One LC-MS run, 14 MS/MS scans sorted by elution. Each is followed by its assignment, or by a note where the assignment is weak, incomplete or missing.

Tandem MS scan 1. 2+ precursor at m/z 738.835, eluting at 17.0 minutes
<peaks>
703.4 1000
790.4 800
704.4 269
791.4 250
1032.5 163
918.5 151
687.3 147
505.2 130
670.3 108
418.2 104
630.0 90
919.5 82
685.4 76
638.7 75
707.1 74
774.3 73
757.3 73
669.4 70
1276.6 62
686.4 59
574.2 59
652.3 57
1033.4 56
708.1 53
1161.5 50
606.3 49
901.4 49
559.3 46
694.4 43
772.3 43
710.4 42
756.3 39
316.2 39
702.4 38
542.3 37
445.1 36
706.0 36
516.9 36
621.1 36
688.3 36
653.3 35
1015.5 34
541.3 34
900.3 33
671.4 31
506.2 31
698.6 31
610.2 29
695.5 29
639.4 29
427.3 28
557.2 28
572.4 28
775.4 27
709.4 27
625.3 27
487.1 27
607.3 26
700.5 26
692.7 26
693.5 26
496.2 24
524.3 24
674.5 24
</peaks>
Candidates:
1. SLDENQSPTSGGER: 0.99
Molecular formula: C57H93N19O27
Matched intensity: 80%
Bonds covered: 9 of 13
Explained peaks:
703.4: y7
790.4: y8
704.4: y7 13C
791.4: y8 13C
1032.5: y10
918.5: y9
687.3: b6
505.2: y5
670.3: b6-17
418.2: y4
630.0: y12-18^2+
919.5: y9 13C
638.7: y12^2+
774.3: b7
757.3: b7-17
669.4: b6-18
1276.6: y12
1033.4: y10 13C
1161.5: y11
606.3: y6
901.4: y9-17
559.3: b5
772.3: y8-18
756.3: b7-18
316.2: b3
542.3: b5-17
445.1: b4
688.3: b6 13C
1015.5: y10-17
541.3: b5-18
900.3: y9-18
671.4: b6-17 13C
506.2: y5 13C
427.3: b4-18
775.4: b7 13C

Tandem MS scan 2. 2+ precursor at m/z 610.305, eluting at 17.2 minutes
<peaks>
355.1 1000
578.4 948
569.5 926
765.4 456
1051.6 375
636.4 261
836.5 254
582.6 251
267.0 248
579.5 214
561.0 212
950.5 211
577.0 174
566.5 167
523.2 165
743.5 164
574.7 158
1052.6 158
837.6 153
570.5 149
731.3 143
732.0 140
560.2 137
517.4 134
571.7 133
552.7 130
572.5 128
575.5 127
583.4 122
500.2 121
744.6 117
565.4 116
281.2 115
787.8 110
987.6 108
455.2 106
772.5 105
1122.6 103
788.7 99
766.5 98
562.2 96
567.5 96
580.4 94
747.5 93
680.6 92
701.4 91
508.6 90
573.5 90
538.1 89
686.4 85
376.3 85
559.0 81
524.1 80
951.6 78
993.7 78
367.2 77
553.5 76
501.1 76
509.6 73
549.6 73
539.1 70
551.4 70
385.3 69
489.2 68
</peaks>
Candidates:
1. PATNAELM(ox)ASAK: 0.99
Molecular formula: C50H86N14O19S
Matched intensity: 23%
Bonds covered: 7 of 11
Explained peaks:
765.4: y7
1051.6: y10
636.4: y6
836.5: y8
950.5: y9
1052.6: y10 13C
837.6: y8 13C
455.2: b5
1122.6: y11
766.5: y7 13C
747.5: y7-18
376.3: y4
951.6: y9 13C
367.2: b4-17

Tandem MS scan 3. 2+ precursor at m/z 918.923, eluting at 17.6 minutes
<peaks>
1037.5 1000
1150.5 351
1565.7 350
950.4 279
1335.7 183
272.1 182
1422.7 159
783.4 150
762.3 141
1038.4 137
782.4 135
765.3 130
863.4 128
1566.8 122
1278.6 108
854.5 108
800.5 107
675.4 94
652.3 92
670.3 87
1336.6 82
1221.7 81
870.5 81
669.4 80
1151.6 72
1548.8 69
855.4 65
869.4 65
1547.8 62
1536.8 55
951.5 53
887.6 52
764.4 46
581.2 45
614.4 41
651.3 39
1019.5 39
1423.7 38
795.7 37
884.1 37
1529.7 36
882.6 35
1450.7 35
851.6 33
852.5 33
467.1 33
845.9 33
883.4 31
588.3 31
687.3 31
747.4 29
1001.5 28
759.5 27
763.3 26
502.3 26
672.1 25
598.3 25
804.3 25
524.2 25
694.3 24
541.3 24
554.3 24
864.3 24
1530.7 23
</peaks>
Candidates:
1. GATANSGGAISSTSSNSDPR: 0.99
Molecular formula: C70H117N25O33
Matched intensity: 81%
Bonds covered: 14 of 19
Explained peaks:
1037.5: y10
1150.5: y11
1565.7: b18
950.4: y9
1335.7: y14
272.1: y2
1422.7: y15
783.4: b10-17
762.3: y7
1038.4: y10 13C
782.4: b10-18
863.4: y8
1566.8: b18 13C
1278.6: y13
800.5: b10
675.4: y6
670.3: b9-17
1336.6: y14 13C
1221.7: y12
870.5: b11-17
669.4: b9-18
1151.6: y11 13C
1548.8: b18-17
869.4: b11-18
1547.8: b18-18
1536.8: y16
951.5: y9 13C
887.6: b11
1019.5: y10-18
1423.7: y15 13C
1450.7: b17
687.3: b9
763.3: y7 13C
502.3: b6
598.3: b8-18
804.3: y17^2+
541.3: b7-18
864.3: y8 13C

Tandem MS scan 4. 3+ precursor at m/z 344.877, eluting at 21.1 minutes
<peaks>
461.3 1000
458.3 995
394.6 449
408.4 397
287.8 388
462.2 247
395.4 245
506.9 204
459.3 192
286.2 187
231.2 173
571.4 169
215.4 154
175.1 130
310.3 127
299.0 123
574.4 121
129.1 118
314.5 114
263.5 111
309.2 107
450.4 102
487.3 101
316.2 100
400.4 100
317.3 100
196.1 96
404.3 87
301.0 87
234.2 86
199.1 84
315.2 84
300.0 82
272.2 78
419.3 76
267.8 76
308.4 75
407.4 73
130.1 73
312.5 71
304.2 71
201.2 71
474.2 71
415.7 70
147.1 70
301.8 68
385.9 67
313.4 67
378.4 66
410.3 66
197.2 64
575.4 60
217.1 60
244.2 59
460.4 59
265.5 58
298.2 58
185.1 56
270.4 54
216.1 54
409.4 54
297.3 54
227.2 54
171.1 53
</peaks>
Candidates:
1. KDTIIGAVSK with an M+1 precursor: 0.99
Molecular formula: C45H82N12O15
Matched intensity: 51%
Bonds covered: 6 of 9
Explained peaks:
461.3: y5
458.3: b4
394.6: y8^2+
287.8: y6^2+
462.2: y5 13C
459.3: b4 13C
286.2: b5^2+
231.2: y5^2+
571.4: b5
574.4: y6
129.1: y1-18
316.2: y3-17
404.3: y4
234.2: y2
147.1: y1
575.4: y6 13C
244.2: b2

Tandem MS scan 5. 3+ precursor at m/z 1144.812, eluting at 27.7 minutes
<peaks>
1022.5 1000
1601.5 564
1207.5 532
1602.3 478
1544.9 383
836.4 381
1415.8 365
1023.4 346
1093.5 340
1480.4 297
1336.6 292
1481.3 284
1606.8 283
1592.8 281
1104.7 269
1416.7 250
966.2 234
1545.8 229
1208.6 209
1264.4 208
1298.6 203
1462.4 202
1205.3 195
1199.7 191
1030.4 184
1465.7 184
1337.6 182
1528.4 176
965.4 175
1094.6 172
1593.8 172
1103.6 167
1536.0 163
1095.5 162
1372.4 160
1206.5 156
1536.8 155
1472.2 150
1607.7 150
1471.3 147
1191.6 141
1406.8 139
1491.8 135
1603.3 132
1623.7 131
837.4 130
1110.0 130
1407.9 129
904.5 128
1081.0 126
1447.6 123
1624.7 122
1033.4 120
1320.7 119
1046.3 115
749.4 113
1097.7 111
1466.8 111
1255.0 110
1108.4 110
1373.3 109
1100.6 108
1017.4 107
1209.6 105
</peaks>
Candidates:
1. TQLEESSEENKSEDSN(deam)GTEENAGESEENTEK with an M+1 precursor: 0.50
2. TQLEESSEENKSEDSNGTEENAGESEENTEK with an M+2 precursor: 0.25
3. TQLEESSEENKSEDSNGTEEN(deam)AGESEENTEK with an M+1 precursor: 0.10
4. TQLEESSEEN(deam)KSEDSNGTEENAGESEENTEK with an M+1 precursor: 0.05
Explained peaks, assuming the first:
1022.5: y9
1601.5: y29^2+
1207.5: y11
1544.9: y28^2+
836.4: y7
1415.8: y26^2+
1023.4: y9 13C
1093.5: y10
1336.6: y12
1208.6: y11 13C
1298.6: b24^2+
1465.7: y13
1337.6: y12 13C
1528.4: b28^2+
965.4: y8
1094.6: y10 13C
1471.3: b27^2+
1406.8: b26^2+
1491.8: b13
1623.7: y15
837.4: y7 13C
904.5: b8
1447.6: y13-18
1624.7: y15 13C
749.4: y6
1466.8: y13 13C

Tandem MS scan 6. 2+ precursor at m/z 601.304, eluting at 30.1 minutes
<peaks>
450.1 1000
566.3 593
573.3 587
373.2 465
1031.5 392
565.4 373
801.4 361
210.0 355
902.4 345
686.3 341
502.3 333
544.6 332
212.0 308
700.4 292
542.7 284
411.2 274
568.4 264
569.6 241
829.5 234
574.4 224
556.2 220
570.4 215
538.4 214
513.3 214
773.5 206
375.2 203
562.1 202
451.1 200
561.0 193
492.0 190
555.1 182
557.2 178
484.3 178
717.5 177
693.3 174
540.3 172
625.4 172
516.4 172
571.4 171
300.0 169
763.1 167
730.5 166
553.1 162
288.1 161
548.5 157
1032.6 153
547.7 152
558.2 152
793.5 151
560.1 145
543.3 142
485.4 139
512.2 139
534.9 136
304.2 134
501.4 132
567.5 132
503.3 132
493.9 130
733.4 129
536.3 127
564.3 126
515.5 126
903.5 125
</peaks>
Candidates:
1. VAETDLAEPEK: 0.99
Molecular formula: C51H84N12O21
Matched intensity: 32%
Bonds covered: 7 of 10
Explained peaks:
573.3: y5
373.2: y3
1031.5: y9
801.4: y7
902.4: y8
686.3: y6
502.3: y4
700.4: b7
829.5: b8
574.4: y5 13C
556.2: y5-17
484.3: y4-18
516.4: y9^2+ or b5
300.0: b3
1032.6: y9 13C
503.3: y4 13C
903.5: y8 13C

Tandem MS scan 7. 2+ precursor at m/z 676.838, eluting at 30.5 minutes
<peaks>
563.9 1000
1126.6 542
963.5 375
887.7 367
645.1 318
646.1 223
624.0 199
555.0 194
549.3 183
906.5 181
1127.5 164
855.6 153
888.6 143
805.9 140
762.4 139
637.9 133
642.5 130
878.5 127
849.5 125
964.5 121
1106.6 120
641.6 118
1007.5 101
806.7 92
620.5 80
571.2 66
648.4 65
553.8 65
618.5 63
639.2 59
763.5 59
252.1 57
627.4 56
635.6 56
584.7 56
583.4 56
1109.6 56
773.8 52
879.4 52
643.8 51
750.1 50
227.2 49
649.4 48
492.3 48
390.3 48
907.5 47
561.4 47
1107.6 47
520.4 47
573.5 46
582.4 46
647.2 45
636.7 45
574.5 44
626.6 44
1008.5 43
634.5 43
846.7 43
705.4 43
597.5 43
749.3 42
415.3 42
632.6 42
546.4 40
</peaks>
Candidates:
1. IIYGGSVNGGNC(pam)K: 0.70
Explained peaks:
563.9: y11^2+
1126.6: y11
963.5: y10
555.0: y11-18^2+
549.3: y5
906.5: y9
1127.5: y11 13C
762.4: y7
849.5: y8
964.5: y10 13C
620.5: y12^2+
763.5: y7 13C
227.2: b2
492.3: y4
390.3: b3
907.5: y9 13C
573.5: b6-18

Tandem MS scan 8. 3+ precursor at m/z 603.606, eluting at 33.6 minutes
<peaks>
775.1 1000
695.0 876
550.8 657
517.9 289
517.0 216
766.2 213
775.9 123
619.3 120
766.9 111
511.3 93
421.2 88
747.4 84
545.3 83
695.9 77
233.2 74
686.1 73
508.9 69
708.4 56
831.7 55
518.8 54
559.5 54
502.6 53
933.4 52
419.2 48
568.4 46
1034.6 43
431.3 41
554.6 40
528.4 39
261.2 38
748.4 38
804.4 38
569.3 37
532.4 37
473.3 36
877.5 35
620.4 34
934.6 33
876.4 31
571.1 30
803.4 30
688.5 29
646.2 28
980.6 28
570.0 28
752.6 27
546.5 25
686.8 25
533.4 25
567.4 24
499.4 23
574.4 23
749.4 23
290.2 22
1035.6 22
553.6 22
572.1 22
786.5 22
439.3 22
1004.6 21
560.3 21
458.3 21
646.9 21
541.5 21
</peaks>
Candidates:
1. FLC(cam)PC(pam)HGSQYNAQGR: 0.90
Molecular formula: C76H113N25O23S2
Matched intensity: 49%
Bonds covered: 7 of 14
Explained peaks:
775.1: y13^2+
695.0: y12^2+
517.0: y13^3+
766.2: y13-18^2+ or y13-17^2+
511.3: y13-18^3+ or y13-17^3+
421.2: b3
545.3: y5
233.2: a2
708.4: y6
559.5: y10^2+
431.3: y4
261.2: b2
980.6: y9

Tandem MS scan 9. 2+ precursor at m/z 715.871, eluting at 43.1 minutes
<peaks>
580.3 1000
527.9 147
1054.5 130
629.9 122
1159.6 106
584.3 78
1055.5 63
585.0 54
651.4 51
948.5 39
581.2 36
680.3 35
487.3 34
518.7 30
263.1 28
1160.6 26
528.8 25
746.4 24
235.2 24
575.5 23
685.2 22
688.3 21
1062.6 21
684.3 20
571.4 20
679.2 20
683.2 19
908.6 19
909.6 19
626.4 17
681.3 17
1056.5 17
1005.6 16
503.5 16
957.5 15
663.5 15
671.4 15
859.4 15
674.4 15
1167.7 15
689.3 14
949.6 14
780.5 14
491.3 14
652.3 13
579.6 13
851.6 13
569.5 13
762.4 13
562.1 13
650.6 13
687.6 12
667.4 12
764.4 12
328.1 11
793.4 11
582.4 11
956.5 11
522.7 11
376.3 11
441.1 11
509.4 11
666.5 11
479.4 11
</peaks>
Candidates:
1. ATVPGGPSIAC(pam)STAK: 0.55
Explained peaks:
580.3: y5 or b7
629.9: y13^2+
1159.6: y12
651.4: y6
948.5: y9
1160.6: y12 13C
746.4: y7-18
1062.6: y11
571.4: y12-18^2+
949.6: y9 13C
652.3: y6 13C

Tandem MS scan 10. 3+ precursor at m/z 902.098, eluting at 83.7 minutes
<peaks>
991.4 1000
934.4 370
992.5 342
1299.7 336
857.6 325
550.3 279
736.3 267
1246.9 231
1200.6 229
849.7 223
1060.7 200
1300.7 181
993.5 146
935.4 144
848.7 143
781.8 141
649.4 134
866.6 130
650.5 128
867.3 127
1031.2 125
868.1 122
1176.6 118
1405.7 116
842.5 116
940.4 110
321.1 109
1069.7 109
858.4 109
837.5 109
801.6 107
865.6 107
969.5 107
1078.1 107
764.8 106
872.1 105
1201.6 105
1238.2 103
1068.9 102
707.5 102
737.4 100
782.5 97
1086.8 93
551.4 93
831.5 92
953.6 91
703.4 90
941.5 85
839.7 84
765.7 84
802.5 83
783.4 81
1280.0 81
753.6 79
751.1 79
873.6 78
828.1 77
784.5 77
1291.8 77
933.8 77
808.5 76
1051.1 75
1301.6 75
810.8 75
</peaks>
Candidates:
1. IVGVEHFTGPYVNDGQGPTSVNDC(pam)K: 0.90
Molecular formula: C117H178N32O40S
Matched intensity: 57%
Bonds covered: 14 of 24
Explained peaks:
991.4: y9
934.4: y8
992.5: y9 13C
1299.7: b12
857.6: b16^2+
550.3: y4
736.3: y6
1200.6: b11
1300.7: b12 13C
935.4: y8 13C
848.7: b16-18^2+
649.4: y5
1176.6: y11
1405.7: y13
940.4: b9
321.1: y2
837.5: y7
1078.1: b21^2+
764.8: b14^2+
1201.6: b11 13C
707.5: b13^2+
737.4: y6 13C
782.5: b7
551.4: y4 13C
831.5: y23^3+
703.4: y13^2+
941.5: b9 13C

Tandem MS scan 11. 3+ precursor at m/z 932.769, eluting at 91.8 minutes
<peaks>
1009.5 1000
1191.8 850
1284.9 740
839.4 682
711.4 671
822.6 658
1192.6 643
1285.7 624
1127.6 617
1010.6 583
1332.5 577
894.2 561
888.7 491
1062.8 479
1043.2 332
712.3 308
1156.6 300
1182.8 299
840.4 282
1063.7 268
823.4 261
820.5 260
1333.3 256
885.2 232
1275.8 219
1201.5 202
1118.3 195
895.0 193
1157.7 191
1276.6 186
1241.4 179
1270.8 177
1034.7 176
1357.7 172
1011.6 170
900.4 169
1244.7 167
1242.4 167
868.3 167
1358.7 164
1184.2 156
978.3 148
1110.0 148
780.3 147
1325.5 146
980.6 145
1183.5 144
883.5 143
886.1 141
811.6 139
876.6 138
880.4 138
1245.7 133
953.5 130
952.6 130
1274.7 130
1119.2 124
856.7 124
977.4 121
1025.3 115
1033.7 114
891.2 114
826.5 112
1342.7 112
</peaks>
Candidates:
1. INSVEEGINHC(cam)N(deam)ASNFGLQGC(cam)VFTK: 0.40
2. INSVEEGIN(deam)HC(cam)NASNFGLQGC(cam)VFTK: 0.30
3. INSVEEGINHC(cam)NASN(deam)FGLQGC(cam)VFTK: 0.10
Explained peaks, assuming the first:
1009.5: y9
1191.8: y21^2+
1284.9: y23^2+
839.4: y7
711.4: y6
1127.6: y20^2+
1010.6: y9 13C
894.2: b16^2+
1062.8: y19^2+
712.3: y6 13C
1156.6: y10
840.4: y7 13C
1201.5: b22^2+
1157.7: y10 13C
1270.8: y11
1034.7: y18^2+ or b19-18^2+
1357.7: y12
1358.7: y12 13C
1325.5: b24^2+
952.6: y8

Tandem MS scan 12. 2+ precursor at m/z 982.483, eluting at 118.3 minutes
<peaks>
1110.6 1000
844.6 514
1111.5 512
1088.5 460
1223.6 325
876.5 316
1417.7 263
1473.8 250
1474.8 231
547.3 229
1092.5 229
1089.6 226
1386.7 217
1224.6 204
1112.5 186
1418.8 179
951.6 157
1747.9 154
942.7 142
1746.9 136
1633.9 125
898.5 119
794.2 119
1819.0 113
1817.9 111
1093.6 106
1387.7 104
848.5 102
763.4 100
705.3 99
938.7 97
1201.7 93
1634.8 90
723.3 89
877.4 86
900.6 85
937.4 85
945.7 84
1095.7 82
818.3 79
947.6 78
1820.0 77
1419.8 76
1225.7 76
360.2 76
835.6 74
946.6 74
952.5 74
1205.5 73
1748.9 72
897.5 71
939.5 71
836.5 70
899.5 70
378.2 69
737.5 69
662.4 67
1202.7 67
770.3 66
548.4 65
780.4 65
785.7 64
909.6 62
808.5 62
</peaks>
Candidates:
1. FETLSYLPDLTDSELAK, carrying a sodium ion in place of a proton (+21.982 Da) at an undetermined site: 0.90
Explained peaks:
1110.6: y10
844.6: y15^2+
1111.5: y10 13C
1088.5: b9
1223.6: y11
876.5: y8
1417.7: b12
1473.8: y13
1474.8: y13 13C
547.3: y5
1092.5: y10-18
1089.6: b9 13C
1386.7: y12
1224.6: y11 13C
1418.8: b12 13C
951.6: b8
1747.9: b15 13C
1746.9: b15
1633.9: b14
794.2: y14^2+
1819.0: b16 13C
1817.9: b16
1093.6: y10-18 13C
1387.7: y12 13C
763.4: y7
1201.7: b10
1634.8: b14 13C
723.3: b6-18
877.4: y8 13C
360.2: b3-18
835.6: y15-18^2+
952.5: b8 13C
378.2: b3
737.5: y13^2+
662.4: y6
1202.7: b10 13C
548.4: y5 13C

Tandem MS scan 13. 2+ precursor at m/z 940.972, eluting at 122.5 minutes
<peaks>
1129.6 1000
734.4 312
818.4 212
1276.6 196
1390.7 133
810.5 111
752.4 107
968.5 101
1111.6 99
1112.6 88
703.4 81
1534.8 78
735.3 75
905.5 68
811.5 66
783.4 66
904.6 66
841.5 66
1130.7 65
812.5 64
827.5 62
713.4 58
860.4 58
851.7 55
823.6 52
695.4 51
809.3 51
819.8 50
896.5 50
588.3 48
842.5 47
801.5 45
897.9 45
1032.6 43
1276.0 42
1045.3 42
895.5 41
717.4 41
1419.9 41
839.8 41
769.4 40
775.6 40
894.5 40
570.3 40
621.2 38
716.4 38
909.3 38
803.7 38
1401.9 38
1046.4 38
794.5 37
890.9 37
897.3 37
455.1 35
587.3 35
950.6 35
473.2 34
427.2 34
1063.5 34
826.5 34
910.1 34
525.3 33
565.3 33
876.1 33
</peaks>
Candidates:
1. EITFNFPTIDKLDGQE(me): 0.85
Molecular formula: C85H129N19O29
Matched intensity: 53%
Bonds covered: 10 of 15
Explained peaks:
1129.6: y10
734.4: b6-18
818.4: y7
1276.6: y11
1390.7: y12
752.4: b6
1111.6: y10-18
703.4: y6
1534.8: b13
1130.7: y10 13C
588.3: b5-17
1032.6: y9
1419.9: b12
769.4: y13^2+
587.3: b5-18
950.6: b8
1063.5: b9
565.3: y10^2+

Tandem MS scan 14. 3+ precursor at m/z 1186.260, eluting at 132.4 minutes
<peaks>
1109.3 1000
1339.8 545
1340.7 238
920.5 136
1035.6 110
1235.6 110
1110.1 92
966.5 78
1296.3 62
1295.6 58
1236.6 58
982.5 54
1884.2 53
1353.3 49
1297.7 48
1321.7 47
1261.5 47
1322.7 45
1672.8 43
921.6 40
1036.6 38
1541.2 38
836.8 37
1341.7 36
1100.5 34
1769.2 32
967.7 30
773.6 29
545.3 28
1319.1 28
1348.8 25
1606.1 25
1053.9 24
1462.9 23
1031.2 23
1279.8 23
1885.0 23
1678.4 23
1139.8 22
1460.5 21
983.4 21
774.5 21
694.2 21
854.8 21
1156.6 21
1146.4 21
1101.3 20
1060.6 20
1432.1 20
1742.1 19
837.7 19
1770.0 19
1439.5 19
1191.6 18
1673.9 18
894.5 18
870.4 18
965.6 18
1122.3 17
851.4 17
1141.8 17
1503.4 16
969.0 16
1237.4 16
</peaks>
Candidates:
1. IGGGPLGEGLDPLYPGGAFDPLNLAEDPEAFSELK with an M+1 precursor: 0.75
Explained peaks:
1109.3: y21^2+
1339.8: b14
1340.7: b14 13C
920.5: y8
1035.6: y9
1235.6: y11
966.5: b11
1295.6: y24^2+
1236.6: y11 13C
1353.3: y25^2+
1321.7: b14-18
1322.7: b14-18 13C
1672.8: y15
921.6: y8 13C
1036.6: y9 13C
967.7: b11 13C
1348.8: y12
1462.9: y13
1060.6: y20^2+
1673.9: y15 13C

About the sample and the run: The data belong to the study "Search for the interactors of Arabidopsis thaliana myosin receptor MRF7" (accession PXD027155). Organism: Arabidopsis thaliana. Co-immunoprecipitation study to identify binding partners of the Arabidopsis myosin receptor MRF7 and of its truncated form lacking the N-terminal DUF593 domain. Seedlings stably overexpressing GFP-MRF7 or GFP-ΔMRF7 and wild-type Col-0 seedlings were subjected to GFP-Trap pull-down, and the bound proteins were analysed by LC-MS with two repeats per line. Sample conditions: strain: Col-0; material: whole seedlings; genotype: overexpression of GFP-ΔMRF7 (lacking DUF593); treatment: GFP-Trap pull-down; time: 2 weeks; medium: half-strength MS agar; extract: GFP-Trap co-immunoprecipitate, in-gel trypsin digest. The protease used was trypsin. Mass spectrometer LTQ Orbitrap Velos, fragmentation CID. Expect fragment mass errors of up to 0.5 m/z.